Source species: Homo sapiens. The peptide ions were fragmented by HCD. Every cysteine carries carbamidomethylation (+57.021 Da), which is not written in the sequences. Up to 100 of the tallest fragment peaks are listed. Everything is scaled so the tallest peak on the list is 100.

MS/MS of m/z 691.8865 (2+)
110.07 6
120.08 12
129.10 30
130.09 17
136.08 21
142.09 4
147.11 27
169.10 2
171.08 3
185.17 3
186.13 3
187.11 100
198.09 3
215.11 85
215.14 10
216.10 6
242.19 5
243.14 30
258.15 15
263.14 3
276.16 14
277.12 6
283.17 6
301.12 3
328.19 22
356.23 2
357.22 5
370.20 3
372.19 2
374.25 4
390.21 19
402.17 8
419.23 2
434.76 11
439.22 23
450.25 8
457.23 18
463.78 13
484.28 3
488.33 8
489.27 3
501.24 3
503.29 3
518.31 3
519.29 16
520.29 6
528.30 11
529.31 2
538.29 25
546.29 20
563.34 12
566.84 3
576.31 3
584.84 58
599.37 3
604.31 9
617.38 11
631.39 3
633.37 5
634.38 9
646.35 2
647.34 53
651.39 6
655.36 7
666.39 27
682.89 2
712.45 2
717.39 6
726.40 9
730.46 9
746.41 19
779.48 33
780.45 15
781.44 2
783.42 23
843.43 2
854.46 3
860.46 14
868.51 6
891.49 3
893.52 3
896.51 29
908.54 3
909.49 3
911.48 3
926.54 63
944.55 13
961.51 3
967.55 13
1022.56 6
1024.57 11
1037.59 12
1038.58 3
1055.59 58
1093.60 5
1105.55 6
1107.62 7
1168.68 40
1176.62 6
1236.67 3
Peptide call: DVLEFLKVYEK (99%)
Modifications: none; Bonds covered: 10 of 10; Species: Homo sapiens; Neutral mass: 1381.758 Da
Peak annotations: 120.08 is F immonium, 129.10 is y1-H2O, 130.09 is y1-NH3, 136.08 is Y immonium, 147.11 is y1, 187.11 is a2, 215.11 is b2, 215.14 is internal LE-CO, 242.19 is internal LK, 243.14 is internal LE, 258.15 is y2-H2O, 276.16 is y2, 277.12 is internal EF, 328.19 is b3, 372.19 is internal LEF-H2O, 390.21 is internal LEF, 439.22 is y3, 457.23 is b4, 463.78 is y7 2+, 488.33 is internal FLKV, 489.27 is internal VLEF, 503.29 is internal LEFL, 518.31 is internal EFLK, 519.29 is y8-H2O 2+, 520.29 is y4-H2O, 528.30 is y8 2+, 538.29 is y4, 576.31 is a5, 584.84 is y9 2+, 604.31 is b5, 634.38 is y10 2+, 666.39 is y5, 682.89 is prec-H2O 2+, 717.39 is b6, 779.48 is y6, 908.54 is y7-H2O, 926.54 is y7, 944.55 is b8, 1037.59 is y8-H2O, 1055.59 is y8, 1107.62 is b9, 1168.68 is y9, 1236.67 is b10